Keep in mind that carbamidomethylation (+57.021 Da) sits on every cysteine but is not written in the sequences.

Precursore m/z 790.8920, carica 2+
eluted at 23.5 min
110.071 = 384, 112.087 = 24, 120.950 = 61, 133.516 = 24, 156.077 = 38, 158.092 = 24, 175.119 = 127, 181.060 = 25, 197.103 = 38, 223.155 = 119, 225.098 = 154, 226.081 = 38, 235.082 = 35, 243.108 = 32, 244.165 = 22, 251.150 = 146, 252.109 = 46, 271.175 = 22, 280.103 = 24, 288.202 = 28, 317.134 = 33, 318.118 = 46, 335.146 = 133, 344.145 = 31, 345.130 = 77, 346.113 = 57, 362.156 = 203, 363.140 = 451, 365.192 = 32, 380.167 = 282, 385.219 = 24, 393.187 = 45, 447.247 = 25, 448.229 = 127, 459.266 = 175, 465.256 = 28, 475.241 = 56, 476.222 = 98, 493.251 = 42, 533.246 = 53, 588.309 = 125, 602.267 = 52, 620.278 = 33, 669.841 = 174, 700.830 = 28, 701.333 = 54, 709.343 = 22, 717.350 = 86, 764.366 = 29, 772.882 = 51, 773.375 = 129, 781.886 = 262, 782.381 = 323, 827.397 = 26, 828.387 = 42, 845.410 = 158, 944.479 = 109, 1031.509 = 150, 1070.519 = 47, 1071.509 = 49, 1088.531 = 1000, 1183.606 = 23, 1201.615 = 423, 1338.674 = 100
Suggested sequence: QNHLGSVQEEGNLR
P(correct): 99%
Calculated mass: 1579.7703 Da; Precursor error: -0.5 ppm; Intensity explained: 83%; Bond coverage: 11 of 13; Protein match: (4S)-4-hydroxy-5-phosphonooxypentane-2,3-dione isomerase (lsrG, P64462); Protein positions: 24-37; Residues the ladder does not order: Q1-N2, G11-N12
Fragment assignments:
110.071 = 384 "immonium H", 112.087 = 24 "immonium R-NH3", 120.950 = 61 "none", 133.516 = 24 "none", 156.077 = 38 "none", 158.092 = 24 "y1-NH3", 175.119 = 127 "y1", 181.060 = 25 "none", 197.103 = 38 "none", 223.155 = 119 "int. HL-CO", 225.098 = 154 "b2-H2O", 226.081 = 38 "b2-NH3", 235.082 = 35 "none", 243.108 = 32 "b2", 244.165 = 22 "none", 251.150 = 146 "int. HL", 252.109 = 46 "int. NH", 271.175 = 22 "y2-NH3", 280.103 = 24 "none", 288.202 = 28 "y2", 317.134 = 33 "none", 318.118 = 46 "none", 335.146 = 133 "none", 344.145 = 31 "none", 345.130 = 77 "none", 346.113 = 57 "none", 362.156 = 203 "b3-H2O", 363.140 = 451 "b3-NH3", 365.192 = 32 "int. NHL", 380.167 = 282 "b3", 385.219 = 24 "y3-NH3", 393.187 = 45 "none", 447.247 = 25 "none", 448.229 = 127 "none", 459.266 = 175 "y4", 465.256 = 28 "a4", 475.241 = 56 "b4-H2O", 476.222 = 98 "b4-NH3", 493.251 = 42 "b4", 533.246 = 53 "b5-NH3", 588.309 = 125 "y5", 602.267 = 52 "none", 620.278 = 33 "b6-NH3", 669.841 = 174 "y12++", 700.830 = 28 "none", 701.333 = 54 "none", 709.343 = 22 "none", 717.350 = 86 "y6", 764.366 = 29 "none", 772.882 = 51 "none", 773.375 = 129 "none", 781.886 = 262 "prec-H2O++", 782.381 = 323 "prec-NH3++", 827.397 = 26 "y7-H2O", 828.387 = 42 "y7-NH3", 845.410 = 158 "y7", 944.479 = 109 "y8", 1031.509 = 150 "y9", 1070.519 = 47 "y10-H2O", 1071.509 = 49 "y10-NH3", 1088.531 = 1000 "y10", 1183.606 = 23 "y11-H2O", 1201.615 = 423 "y11", 1338.674 = 100 "y12"

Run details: Species sampled: Escherichia coli. The protein sample was treated with trypsin for digestion. Data were collected with HCD fragmentation on Q Exactive.